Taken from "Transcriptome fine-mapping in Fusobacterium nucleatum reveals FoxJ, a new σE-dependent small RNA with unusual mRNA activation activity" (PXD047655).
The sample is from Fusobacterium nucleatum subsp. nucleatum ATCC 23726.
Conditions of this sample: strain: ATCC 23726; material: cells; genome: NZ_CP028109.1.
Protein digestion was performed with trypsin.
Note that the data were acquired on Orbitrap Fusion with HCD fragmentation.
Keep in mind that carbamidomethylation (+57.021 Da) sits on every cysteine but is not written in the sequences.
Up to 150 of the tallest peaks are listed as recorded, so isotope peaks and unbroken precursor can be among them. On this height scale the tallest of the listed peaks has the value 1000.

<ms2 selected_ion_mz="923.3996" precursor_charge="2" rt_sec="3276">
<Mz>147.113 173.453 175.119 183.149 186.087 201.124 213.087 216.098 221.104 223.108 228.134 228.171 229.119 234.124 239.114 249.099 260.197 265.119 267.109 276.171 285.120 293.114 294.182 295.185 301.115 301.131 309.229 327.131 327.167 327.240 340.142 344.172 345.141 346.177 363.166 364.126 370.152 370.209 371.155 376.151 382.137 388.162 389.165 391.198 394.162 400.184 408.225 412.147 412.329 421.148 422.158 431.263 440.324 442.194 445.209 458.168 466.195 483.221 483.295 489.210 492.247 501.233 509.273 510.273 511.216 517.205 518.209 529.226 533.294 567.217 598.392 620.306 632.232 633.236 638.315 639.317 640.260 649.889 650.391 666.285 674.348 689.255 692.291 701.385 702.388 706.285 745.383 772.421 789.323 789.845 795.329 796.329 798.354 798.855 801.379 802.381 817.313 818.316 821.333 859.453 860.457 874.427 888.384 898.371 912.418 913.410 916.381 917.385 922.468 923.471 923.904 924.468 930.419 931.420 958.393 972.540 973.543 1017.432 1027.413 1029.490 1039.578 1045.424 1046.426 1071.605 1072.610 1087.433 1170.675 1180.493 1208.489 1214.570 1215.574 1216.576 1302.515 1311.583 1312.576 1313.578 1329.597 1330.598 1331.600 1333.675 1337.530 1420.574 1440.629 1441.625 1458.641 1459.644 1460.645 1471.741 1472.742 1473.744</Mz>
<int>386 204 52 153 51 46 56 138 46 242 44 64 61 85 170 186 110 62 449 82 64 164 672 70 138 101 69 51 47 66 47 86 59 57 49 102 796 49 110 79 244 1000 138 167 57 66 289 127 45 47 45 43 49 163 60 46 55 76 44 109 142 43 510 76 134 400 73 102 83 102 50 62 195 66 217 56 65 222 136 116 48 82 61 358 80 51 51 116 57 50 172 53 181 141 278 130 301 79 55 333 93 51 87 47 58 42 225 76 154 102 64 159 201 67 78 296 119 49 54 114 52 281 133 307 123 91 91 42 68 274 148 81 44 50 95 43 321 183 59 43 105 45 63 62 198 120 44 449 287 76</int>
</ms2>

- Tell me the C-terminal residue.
  K, lysine.

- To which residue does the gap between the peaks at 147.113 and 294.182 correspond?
  For a gap of 147.069, the match is phenylalanine (F), with residue mass 147.068.

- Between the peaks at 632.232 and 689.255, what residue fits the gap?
  The gap comes to 57.023. The residue that fits is glycine (G), residue mass 57.021.

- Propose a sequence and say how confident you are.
  SYHEN(deam)GQVEYETNFK
Conf.: 99%

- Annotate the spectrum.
  * 147.11 = y1
* 186.09 = int GQ
* 201.12 = int VE-CO
* 216.10 = int TN
* 223.11 = a2
* 228.13 = int QV
* 229.12 = int VE
* 239.11 = int HE-CO
* 249.10 = int HE-H2O
* 265.12 = int EY-CO
* 267.11 = int HE
* 276.17 = y2-H2O
* 293.11 = int EY
* 294.18 = y2
* 295.19 = y2 iso1
* 301.12 = int N(deam)GQ
* 301.13 = int YH
* 327.13 = int ETN-H2O
* 345.14 = int ETN
* 363.17 = int TNF
* 364.13 = int HEN(deam)-H2O
* 370.15 = b3-H2O
* 371.16 = b3-H2O iso1
* 376.15 = int YET-H2O
* 382.14 = int HEN(deam)
* 388.16 = b3
* 389.17 = b3 iso1
* 391.20 = y3-NH3
* 394.16 = int YET
* 400.18 = int N(deam)GQV
* 408.23 = y3
* 422.16 = int EYE
* 489.21 = a4
* 492.25 = y4-NH3
* 509.27 = y4
* 510.27 = y4 iso1
* 517.21 = b4
* 518.21 = b4 iso1
* 620.31 = y5-H2O
* 632.23 = b5
* 633.24 = b5 iso1
* 638.32 = y5
* 639.32 = y5 iso1
* 689.26 = b6
* 789.32 = a7
* 789.85 = y13-NH3 2+
* 798.35 = y13 2+
* 798.86 = y13 2+ iso1
* 801.38 = y6
* 802.38 = y6 iso1
* 817.31 = b7
* 818.32 = b7 iso1
* 888.38 = a8
* 898.37 = b8-H2O
* 912.42 = y7-H2O
* 916.38 = b8
* 917.39 = b8 iso1
* 930.42 = y7
* 931.42 = y7 iso1
* 1017.43 = a9
* 1027.41 = b9-H2O
* 1029.49 = y8
* 1045.42 = b9
* 1046.43 = b9 iso1
* 1180.49 = a10
* 1208.49 = b10
* 1214.57 = y10
* 1215.57 = y10 iso1
* 1216.58 = y10 iso2
* 1311.58 = y11-H2O
* 1312.58 = y11-NH3
* 1313.58 = y11-NH3 iso1
* 1329.60 = y11
* 1330.60 = y11 iso1
* 1331.60 = y11 iso2
* 1337.53 = b11
* 1420.57 = b12-H2O
* 1440.63 = y12-H2O
* 1441.63 = y12-H2O iso1
* 1458.64 = y12
* 1459.64 = y12 iso1
* 1460.65 = y12 iso2

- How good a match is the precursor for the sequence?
  Calculated m/z: 923.3999; error: -0.4 ppm.

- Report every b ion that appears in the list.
  b3, b4, b5, b6, b7, b8, b9, b10 and b11.

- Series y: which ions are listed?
  y1, y2, y3, y4, y5, y6, y7, y8, y10, y11, y12 and y13.

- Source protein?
  MORN repeat protein (HMPREF0397_1486, D5RE51), residues 100 to 114.